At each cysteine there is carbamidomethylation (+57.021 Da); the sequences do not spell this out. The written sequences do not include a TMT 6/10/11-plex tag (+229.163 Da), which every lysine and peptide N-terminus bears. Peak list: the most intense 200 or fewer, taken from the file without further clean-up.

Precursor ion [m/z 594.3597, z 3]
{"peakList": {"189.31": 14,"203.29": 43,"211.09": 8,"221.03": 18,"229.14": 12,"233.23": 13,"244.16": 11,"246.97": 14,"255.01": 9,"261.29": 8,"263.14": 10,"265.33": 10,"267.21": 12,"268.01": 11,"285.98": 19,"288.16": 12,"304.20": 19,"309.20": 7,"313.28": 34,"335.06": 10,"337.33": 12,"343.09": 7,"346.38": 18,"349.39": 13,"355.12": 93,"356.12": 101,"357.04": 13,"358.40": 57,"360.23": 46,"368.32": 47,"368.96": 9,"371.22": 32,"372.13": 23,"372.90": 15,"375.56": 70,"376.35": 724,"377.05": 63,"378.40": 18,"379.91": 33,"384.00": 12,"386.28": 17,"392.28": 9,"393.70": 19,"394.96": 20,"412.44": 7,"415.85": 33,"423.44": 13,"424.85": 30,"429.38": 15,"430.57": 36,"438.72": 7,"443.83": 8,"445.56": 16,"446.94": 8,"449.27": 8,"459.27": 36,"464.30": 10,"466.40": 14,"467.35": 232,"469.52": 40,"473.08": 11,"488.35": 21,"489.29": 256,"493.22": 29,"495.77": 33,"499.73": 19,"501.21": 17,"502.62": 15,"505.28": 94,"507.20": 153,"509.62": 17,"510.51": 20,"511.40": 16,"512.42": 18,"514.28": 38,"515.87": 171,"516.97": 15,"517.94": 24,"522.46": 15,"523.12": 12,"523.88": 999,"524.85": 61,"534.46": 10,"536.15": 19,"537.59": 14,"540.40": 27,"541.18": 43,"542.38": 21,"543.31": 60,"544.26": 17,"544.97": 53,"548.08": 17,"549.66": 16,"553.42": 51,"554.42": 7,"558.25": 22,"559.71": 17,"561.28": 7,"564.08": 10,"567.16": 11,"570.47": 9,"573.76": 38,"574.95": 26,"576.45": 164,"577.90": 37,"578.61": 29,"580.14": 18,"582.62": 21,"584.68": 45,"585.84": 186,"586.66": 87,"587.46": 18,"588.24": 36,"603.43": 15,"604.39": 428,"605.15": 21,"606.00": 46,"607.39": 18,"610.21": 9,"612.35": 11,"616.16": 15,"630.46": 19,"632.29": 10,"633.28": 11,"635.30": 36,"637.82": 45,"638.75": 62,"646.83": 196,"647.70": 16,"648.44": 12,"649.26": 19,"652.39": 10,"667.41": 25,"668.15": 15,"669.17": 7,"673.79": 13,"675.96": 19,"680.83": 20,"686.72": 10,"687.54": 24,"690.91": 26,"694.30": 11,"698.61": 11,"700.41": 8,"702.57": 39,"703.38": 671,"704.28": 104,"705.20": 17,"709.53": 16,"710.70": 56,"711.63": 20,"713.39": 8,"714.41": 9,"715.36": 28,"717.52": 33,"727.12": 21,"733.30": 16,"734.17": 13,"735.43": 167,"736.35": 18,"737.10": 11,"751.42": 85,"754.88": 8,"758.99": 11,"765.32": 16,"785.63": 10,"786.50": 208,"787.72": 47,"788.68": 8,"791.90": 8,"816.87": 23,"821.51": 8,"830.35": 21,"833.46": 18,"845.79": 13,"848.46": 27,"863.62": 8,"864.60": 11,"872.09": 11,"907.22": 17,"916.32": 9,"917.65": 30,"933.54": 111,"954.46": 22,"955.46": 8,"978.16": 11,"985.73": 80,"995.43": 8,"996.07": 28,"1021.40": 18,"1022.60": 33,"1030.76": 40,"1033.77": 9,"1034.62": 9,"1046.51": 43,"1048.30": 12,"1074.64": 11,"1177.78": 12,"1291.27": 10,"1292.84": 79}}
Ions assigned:
m/z 376.35: y1 +K
m/z 489.29: y2 +L
m/z 604.39: y3 +D
m/z 735.43: y4 +M
m/z 848.46: y5 +L
m/z 576.45: y8^2+ +GVF
m/z 543.31: b3 +SLL
m/z 687.54: b5 +SG
m/z 786.50: b6 +V
m/z 933.54: b7 +F
m/z 467.35: b7^2+
m/z 523.88: b8^2+ +L
m/z 1292.84: b10 +MD
m/z 646.83: b10^2+
m/z 703.38: b11^2+ +L
m/z 717.52: y4-H2O
m/z 544.26: b3 iso1
m/z 736.35: y4 iso1
Candidate sequences:
1) SLLSGVFLMDLK: secure, 99%
Formula: C77[13C]8H143N15[15N]2O21S | Theoretical neutral mass: 1780.0574 Da | Backbone bonds with an ion: 9 of 11 | Source protein: 26S proteasome non-ATPase regulatory subunit 3 (PAPYR_5327, A0ABQ8UKQ9) | Position in protein: 172-183 | Peptide ends: one end was not made by the enzyme

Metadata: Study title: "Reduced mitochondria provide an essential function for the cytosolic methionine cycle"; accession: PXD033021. The biological source of the sample is Paratrimastix pyriformis. Conditions of this sample: material: cells; tmt channels: differential centrifugation subcellular fractions (LOPIT). The enzyme used for digestion was trypsin. Fragmentation: CID; instrument: Orbitrap Fusion. Fragments were measured at unit resolution, so match them within 0.5 m/z.